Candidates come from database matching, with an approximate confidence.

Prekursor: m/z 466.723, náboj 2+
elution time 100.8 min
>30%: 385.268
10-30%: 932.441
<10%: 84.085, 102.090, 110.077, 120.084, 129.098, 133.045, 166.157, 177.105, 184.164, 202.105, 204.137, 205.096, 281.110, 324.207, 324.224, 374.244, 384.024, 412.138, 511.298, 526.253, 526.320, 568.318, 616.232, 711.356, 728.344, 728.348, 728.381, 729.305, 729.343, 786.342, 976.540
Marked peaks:
204.137	y2 +GK
374.244	y4 +GI
511.298	y5 +H
568.318	y6 +G
728.348	y7 +C[+57.0215]
205.096	b2 +GF
616.232	b6
729.305	b7 +I
786.342	b8 +G
177.105	a2
932.441	precursor
120.084	immonium F
What it could be: {"GFC[+57.0215]GHGIGK": "high, 99%"}
Elemental formula: C40H61N13O11S
Intensity explained: 25%
Bond coverage: 7 of 8
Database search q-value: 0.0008
From protein: Methionine aminopeptidase (map, P56102)
Species: Helicobacter pylori

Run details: Experimental condition: organism: Helicobacter pylori. Cleavage enzyme: trypsin.